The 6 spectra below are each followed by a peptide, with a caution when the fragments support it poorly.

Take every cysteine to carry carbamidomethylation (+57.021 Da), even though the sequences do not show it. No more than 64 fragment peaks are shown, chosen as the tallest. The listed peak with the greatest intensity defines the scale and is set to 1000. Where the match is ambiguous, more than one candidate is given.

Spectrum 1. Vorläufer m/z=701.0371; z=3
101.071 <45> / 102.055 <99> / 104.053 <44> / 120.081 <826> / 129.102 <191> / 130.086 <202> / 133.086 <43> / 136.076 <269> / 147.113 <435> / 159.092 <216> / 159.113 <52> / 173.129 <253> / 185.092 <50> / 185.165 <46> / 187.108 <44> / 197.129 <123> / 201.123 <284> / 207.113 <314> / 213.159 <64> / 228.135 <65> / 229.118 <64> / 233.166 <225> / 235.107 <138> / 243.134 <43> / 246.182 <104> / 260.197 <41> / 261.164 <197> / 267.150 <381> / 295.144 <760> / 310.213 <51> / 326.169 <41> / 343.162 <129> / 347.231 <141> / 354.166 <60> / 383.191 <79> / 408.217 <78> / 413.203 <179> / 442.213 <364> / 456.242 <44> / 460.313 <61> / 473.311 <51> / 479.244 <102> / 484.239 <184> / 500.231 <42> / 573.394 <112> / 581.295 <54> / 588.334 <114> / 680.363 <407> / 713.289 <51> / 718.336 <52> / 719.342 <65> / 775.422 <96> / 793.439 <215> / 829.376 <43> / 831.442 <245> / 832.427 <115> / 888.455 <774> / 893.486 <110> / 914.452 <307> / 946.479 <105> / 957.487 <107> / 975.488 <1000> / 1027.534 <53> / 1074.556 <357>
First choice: FSPSLDAPVIVSGGWDNLVK
Assignment confidence: 99%
Observed mass: 2100.089 Da
Annotation: 120.081 imm(F), 129.102 y1-H2O+, 130.086 y1-NH3+, 147.113 y1+, 159.092 imm(W), 159.113 int(VS-CO), 173.129 int(SL-CO), 185.092 int(SP), 185.165 int(VI-CO), 187.108 int(VS), 197.129 int(PV), 201.123 int(SL), 207.113 a2+, 213.159 int(VI), 228.135 int(NL), 229.118 int(LD), 235.107 b2+, 246.182 y2+, 310.213 int(PVI), 343.162 int(DNL), 383.191 int(DAPV), 413.203 int(PSLD), 473.311 y4+, 479.244 y9-H2O++, 484.239 int(PSLDA), 581.295 int(PSLDAP), 588.334 y5+, 718.336 b7+, 831.442 y7+, 888.455 y8+, 914.452 b9+, 957.487 y9-H2O+, 975.488 y9+, 1027.534 b10+, 1074.556 y10+

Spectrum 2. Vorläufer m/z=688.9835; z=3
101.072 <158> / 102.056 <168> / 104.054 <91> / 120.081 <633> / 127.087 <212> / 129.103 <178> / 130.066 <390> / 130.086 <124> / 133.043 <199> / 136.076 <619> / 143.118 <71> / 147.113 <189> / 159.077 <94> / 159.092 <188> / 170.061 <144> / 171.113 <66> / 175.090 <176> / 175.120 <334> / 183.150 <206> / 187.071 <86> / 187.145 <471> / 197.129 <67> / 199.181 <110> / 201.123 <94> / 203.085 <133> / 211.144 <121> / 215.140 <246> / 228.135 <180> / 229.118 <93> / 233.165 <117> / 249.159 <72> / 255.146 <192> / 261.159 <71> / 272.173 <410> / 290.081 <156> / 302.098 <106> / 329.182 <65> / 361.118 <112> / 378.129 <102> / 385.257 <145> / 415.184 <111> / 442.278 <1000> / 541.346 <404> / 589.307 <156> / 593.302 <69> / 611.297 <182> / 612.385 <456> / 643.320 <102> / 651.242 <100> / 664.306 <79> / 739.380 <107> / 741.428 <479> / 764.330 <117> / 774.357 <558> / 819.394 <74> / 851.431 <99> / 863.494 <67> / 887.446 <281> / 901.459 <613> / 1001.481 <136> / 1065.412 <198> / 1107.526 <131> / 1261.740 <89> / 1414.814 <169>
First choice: AMFDDALDADVCEAVGLPR
Assignment confidence: 99%
Observed mass: 2063.929 Da
Annotation: 102.056 imm(E), 104.054 imm(M), 120.081 imm(F), 133.043 imm(C(cam)), 143.118 int(AV-CO), 159.077 int(DA-CO), 171.113 int(AV), 175.090 a2+, 175.120 y1+, 183.150 int(LP-CO), 187.071 int(DA), 201.123 int(LD-CO), 203.085 b2+, 211.144 int(LP), 228.135 int(AVG), 229.118 int(LD), 255.146 y2-NH3+, 272.173 y2+, 290.081 int(CE), 302.098 int(DDA), 361.118 int(CEA), 378.129 int(FDD), 385.257 y3+, 415.184 int(DDAL), 442.278 y4+, 541.346 y5+, 612.385 y6+, 651.242 b6+, 741.428 y7+, 764.330 b7+, 901.459 y8+, 1065.412 b10+

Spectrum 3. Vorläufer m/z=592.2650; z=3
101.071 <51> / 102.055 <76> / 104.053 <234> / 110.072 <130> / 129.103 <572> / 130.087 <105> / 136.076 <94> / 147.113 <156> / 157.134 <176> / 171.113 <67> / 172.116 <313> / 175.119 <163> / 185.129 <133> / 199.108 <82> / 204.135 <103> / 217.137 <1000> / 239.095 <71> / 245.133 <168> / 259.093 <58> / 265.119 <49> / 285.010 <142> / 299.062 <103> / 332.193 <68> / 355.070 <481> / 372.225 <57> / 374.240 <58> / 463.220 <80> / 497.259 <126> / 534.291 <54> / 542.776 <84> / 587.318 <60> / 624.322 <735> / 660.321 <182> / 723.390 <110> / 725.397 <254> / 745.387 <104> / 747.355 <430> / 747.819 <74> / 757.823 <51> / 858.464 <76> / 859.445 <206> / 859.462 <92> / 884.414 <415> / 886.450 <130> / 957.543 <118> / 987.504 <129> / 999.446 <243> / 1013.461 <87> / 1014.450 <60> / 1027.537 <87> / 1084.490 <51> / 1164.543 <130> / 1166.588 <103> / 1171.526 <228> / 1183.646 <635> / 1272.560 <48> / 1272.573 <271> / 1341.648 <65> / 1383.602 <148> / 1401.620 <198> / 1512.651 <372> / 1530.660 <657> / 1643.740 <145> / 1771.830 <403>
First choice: MIEETSAEHSYGGHAR
Assignment confidence: 99%
Observed mass: 1773.773 Da
Annotation: 102.055 imm(E), 104.053 imm(M), 110.072 imm(H), 136.076 imm(Y), 175.119 y1+, 217.137 a2+, 245.133 b2+, 259.093 int(EE), 497.259 y5+, 660.321 y6+, 747.355 y7+, 884.414 y8+, 1013.461 y9+, 1084.490 y10+, 1171.526 y11+, 1272.573 y12+, 1383.602 y13-H2O+, 1401.620 y13+, 1512.651 y14-H2O+, 1530.660 y14+, 1643.740 y15+

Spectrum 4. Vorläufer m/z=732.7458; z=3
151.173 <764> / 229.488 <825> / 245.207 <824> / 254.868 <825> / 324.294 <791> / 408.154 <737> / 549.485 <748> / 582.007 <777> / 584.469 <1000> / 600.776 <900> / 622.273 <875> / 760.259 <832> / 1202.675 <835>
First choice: VGDANPALQKVLDALDSIKTK
Assignment confidence: 60%
Observed mass: 2195.216 Da
Annotation: 1202.675 y11+

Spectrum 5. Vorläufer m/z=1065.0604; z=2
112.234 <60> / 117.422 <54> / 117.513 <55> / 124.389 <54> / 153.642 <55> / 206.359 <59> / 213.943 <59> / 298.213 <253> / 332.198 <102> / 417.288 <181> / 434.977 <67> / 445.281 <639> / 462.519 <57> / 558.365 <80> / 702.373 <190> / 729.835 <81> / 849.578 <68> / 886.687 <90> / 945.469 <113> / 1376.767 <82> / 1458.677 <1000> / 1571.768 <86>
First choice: LLALFLPTEGEGGEPSLTER
Assignment confidence: 90%
Observed mass: 2128.106 Da
Annotation: 298.213 b3+, 332.198 int(ALF), 445.281 int(LALF), 558.365 b5+, 702.373 y6+, 729.835 y14++, 945.469 y9+, 1458.677 y14+, 1571.768 y15+

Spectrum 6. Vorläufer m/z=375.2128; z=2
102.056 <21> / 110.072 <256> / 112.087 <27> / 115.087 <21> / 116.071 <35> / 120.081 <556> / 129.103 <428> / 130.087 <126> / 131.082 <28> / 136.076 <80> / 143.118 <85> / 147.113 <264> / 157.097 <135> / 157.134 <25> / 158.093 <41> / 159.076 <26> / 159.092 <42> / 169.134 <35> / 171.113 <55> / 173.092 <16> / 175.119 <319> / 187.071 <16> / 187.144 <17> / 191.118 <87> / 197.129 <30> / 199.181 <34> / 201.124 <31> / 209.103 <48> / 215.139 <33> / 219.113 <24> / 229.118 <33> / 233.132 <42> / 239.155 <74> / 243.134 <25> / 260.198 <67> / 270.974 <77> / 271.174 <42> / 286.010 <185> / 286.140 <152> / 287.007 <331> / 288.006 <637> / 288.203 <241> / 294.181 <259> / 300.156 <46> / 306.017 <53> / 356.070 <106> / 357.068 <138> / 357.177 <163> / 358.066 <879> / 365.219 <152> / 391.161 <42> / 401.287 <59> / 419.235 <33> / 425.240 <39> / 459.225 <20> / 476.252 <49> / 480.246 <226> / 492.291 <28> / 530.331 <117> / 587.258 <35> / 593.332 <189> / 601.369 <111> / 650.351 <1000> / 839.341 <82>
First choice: VGIDAFK
Assignment confidence: 99%
Observed mass: 748.411 Da
Annotation: 120.081 imm(F), 129.103 a2+, 130.087 y1-NH3+, 147.113 y1+, 157.097 b2+, 286.140 int(GID), 294.181 y2+, 300.156 int(IDA), 357.177 int(GIDA), 365.219 y3+, 480.246 y4+, 593.332 y5+, 650.351 y6+

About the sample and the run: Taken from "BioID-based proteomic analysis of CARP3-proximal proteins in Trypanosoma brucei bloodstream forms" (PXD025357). Sample from Trypanosoma brucei. For digestion, trypsin was used. The measurements were made on Q Exactive. The software merged each recognised isotope cluster into one peak at charge 1.